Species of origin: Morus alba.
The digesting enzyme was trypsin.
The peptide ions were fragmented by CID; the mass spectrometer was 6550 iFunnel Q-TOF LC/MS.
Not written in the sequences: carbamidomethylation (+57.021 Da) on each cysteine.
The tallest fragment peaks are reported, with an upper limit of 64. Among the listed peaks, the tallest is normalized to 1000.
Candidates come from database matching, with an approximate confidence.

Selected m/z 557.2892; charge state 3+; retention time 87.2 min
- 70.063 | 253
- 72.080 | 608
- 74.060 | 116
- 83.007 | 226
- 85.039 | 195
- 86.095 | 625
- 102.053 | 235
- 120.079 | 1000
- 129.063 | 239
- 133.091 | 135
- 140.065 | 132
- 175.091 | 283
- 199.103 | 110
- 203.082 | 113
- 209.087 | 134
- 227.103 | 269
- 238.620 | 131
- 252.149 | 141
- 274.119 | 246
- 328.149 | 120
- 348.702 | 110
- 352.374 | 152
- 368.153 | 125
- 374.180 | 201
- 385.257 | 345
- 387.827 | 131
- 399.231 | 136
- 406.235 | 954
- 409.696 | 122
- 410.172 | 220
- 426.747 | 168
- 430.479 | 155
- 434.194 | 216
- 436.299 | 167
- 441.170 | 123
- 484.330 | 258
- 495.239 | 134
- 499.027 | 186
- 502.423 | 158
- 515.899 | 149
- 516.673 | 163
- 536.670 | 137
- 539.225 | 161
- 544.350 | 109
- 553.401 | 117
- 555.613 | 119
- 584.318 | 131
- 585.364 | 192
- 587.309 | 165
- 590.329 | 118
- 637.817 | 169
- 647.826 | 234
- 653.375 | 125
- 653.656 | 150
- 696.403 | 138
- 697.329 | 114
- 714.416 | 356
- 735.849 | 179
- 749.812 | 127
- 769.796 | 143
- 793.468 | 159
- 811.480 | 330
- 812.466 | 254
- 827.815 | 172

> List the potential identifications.
#1 MAAFYAGFPETVPIR [99%]

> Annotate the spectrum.
y3 at 385.257; y4 at 484.330; y5 at 585.364; y6 at 714.416; y7 at 811.480; y7++ at 406.235; b2 at 203.082; b3 at 274.119; y6-H2O at 696.403; y6-H2O++ at 348.702; y7-H2O at 793.468; a2 at 175.091; internal-PE at 227.103; internal-PET at 328.149; imm(P) at 70.063; imm(V) at 72.080; imm(T) at 74.060; imm(L/I) at 86.095; imm(F) at 120.079

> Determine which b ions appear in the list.
b2 and b3.

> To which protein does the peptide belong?
acetyl-CoA C-acyltransferase (L484_017921, W9RJR4, Morus notabilis), residues 120 to 134.

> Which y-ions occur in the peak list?
y3, y4, y5, y6 and y7.

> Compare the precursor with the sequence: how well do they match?
We calculate m/z 557.2851, so the error is +7.4 ppm.